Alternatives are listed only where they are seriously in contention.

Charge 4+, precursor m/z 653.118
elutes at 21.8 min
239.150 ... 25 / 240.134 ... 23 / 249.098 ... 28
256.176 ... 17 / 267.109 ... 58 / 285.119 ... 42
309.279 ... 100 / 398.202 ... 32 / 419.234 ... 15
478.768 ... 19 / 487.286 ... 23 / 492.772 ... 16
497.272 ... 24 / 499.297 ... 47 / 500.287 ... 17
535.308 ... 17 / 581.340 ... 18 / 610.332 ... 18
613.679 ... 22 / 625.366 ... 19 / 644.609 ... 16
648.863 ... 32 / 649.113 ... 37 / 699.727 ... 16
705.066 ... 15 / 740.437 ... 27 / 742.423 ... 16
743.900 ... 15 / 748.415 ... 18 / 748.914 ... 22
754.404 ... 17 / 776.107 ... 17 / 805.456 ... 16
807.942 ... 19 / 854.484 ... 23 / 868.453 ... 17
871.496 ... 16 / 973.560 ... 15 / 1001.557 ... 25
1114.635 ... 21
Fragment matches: y2-H2O (267.11); b4 (499.30); y2 (285.12); precursor-NH3^4+ iso1 (649.11); y3 (398.20); precursor-NH3^4+ (648.86); b6 (740.44); b2-NH3 (239.15); b8 (1001.56); y4 (497.27); b7 (854.48); y4-H2O^2+ (240.13); y12^2+ iso1 (748.91); b9 (1114.64); y5 (625.37); b14^3+ (581.34); y12^2+ (748.42); b2 (256.18); y7 (868.45); y6 (754.40); b17^3+ (705.07); b7-NH3^2+ (419.23); a8 (973.56)
Match: VRKDLQNFLKKENKNEKVIEH (0.99)
Modifications: none
Chemical formula: C115H193N35O34
Matched intensity: 60%
Cleavages seen: 12 of 20
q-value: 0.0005
Protein's organism: Homo sapiens
Order not shown by the fragments: V1-R2, K3-D4, L5-Q6, K10-K14, E20-H21

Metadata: Material from Homo sapiens was analysed. Urine from two healthy volunteers and eight chronic kidney disease patients was analysed by CE-MS/MS to identify naturally occurring O-linked glycopeptides, mainly from IGF2. The design is a small discovery set, with associations tested in a separate large urinary peptide database. Recorded for this sample: material: urine; method: CE-MS/MS, Orbitrap Velos, positive mode, HCD. No protease was added before measurement.